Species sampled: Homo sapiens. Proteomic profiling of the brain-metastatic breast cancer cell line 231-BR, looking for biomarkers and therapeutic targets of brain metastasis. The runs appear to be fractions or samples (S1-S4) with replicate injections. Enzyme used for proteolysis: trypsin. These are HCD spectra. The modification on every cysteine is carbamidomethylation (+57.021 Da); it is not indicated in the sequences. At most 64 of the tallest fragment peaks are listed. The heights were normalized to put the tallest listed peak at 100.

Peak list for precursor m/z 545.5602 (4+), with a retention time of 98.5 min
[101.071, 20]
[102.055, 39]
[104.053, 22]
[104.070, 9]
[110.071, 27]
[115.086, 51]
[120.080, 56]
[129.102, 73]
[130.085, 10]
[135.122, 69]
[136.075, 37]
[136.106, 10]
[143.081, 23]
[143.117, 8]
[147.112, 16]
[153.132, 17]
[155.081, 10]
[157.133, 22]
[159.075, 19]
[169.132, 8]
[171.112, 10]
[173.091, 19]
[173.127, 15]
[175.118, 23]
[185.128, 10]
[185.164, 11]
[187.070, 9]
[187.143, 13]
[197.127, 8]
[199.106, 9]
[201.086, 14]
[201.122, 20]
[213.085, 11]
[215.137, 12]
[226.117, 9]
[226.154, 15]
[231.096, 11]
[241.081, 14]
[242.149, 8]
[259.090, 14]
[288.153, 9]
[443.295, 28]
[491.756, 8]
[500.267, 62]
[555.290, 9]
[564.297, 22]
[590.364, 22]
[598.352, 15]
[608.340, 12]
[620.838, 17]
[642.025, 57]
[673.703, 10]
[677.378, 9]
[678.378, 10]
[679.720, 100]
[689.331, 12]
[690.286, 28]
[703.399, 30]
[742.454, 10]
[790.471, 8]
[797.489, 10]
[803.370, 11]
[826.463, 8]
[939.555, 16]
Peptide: AALTERLALIQPSREQVQR [99%]
Modified residues: none | Calculated monoisotopic mass: 2178.2233 Da | Bond coverage: 9 of 18 | Protein's organism: Homo sapiens
Fragment ions:
| m/z | ion |
|---|---|
| 175.12 | y1+ |
| 500.27 | y8++ |
| 564.30 | y9++ |
| 620.84 | y10++ |
| 677.38 | y11++ |
| 608.34 | y15+++ |
| 642.03 | y16+++ |
| 679.72 | y17+++ |
| 703.40 | y18+++ |
| 143.08 | b2+ |
| 939.56 | b9+ |
| 491.76 | y8-NH3++ |
| 555.29 | y9-H2O++ |
| 115.09 | a2+ |
| 101.07 | Q immonium |
| 102.06 | E immonium |